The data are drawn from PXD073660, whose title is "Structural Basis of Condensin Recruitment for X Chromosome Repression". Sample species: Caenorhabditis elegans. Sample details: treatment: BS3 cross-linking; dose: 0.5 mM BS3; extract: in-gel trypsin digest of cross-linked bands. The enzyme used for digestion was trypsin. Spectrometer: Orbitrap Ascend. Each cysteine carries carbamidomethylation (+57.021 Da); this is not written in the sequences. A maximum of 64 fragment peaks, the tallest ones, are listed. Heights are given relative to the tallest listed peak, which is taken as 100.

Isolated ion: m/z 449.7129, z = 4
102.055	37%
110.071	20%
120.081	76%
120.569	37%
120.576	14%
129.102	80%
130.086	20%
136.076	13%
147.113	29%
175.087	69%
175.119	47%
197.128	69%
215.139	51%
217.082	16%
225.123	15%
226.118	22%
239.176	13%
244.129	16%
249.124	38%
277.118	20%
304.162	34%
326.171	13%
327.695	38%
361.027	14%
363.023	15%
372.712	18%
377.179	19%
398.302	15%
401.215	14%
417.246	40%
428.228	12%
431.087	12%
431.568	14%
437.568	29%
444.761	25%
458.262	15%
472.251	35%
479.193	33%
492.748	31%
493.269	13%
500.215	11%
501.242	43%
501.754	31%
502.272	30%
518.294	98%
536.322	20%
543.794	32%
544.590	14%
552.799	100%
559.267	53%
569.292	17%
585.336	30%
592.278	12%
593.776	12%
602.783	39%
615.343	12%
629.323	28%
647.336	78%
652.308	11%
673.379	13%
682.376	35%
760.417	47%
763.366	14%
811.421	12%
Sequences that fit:
1. FEW(ox)LSDEEAHFNKK | 90%
Modifications: oxidation on W3; Bonds covered: 9 of 13; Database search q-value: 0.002
Peaks accounted for:
y1+ +K: 147.113
y4+ +FNK: 536.322
y5+ +H: 673.379
y6++ +A: 372.712
y8++ +EE: 501.754
y9++ +D: 559.267
y10++ +S: 602.783
b2+ +FE: 277.118
b3+ +W(ox): 479.193
b4+ +L: 592.278
y1-H2O+: 129.102
y1-NH3+: 130.086
y7-H2O++: 428.228
y8-H2O++: 492.748
y10-H2O++: 593.776
a2+: 249.124
Imm-E: 102.055
Imm-H: 110.071
Imm-F: 120.081